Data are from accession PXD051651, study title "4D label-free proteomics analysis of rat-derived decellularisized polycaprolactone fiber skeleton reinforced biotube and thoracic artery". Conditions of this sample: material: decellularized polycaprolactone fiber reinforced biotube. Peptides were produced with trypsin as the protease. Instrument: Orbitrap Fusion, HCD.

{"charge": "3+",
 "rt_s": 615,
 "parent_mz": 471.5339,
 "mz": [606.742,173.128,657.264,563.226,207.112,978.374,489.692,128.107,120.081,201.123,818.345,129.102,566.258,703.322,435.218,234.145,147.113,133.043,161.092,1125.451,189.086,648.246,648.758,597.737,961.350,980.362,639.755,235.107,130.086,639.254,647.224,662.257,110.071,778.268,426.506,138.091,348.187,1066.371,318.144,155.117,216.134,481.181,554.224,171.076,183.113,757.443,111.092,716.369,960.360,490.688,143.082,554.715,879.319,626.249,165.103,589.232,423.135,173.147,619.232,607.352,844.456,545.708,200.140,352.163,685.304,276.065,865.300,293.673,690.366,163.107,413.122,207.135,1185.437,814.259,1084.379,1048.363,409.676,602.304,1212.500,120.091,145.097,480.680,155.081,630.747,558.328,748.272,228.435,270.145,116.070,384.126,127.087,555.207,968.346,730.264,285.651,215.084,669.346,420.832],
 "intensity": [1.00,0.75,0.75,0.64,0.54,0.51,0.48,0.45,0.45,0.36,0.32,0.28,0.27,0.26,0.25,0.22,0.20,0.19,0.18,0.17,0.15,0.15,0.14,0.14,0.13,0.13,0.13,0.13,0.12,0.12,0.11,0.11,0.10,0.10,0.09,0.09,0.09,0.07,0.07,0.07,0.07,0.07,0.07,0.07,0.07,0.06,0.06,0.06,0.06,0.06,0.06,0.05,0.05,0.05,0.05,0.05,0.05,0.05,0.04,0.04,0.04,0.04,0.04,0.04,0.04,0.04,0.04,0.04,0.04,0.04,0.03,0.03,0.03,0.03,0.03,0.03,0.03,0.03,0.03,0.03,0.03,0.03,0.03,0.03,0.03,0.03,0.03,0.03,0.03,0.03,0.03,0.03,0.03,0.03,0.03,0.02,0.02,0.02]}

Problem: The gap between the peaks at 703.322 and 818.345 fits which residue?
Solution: Spacing 115.023 -> aspartate (D), residue mass 115.027.

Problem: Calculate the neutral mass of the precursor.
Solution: 1411.580 Da, obtained as 3 × (m/z − 1.00728).

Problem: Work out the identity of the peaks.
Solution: 110.07: imm(H); 120.08: imm(F); 129.10: y1-18; 130.09: y1-17; 133.04: imm(C(cam)); 147.11: y1; 161.09: int TS-28; 171.08: int TS-18; 173.13: a2; 183.11: b2-18; 189.09: int TS; 201.12: b2; 207.11: int SF-28; 216.13: y2-18; 234.15: y2; 235.11: int SF; 270.15: b3-18; 276.07: int C[Carbamidomethyl]D; 348.19: y3; 352.16: y6^2; 409.68: y7^2; 413.12: int C[Carbamidomethyl]DH; 423.14: int FC[Carbamidomethyl]D; 435.22: b4; 481.18: y8-17^2; 489.69: b8^2; 554.22: y9-18^2; 554.72: y9-17^2; 563.23: y9^2; 566.26: y5; 597.74: y10-18^2; 606.74: y10^2; 648.76: y11-17^2; 657.26: y11^2; 685.30: y6-18; 703.32: y6; 818.35: y7; 960.36: b8-18; 961.35: y8-17; 978.37: b8; 1125.45: y9

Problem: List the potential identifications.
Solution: VTSFC[Carbamidomethyl]DHMSNSK
Posterior probability: 99%

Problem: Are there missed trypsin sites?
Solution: None were missed.

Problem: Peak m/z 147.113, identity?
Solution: m/z 147.113 is labelled y1, which refers to the last residue (K), charge 1+.

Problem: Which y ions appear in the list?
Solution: y1, y2, y3, y5, y6, y7, y9, y10 and y11.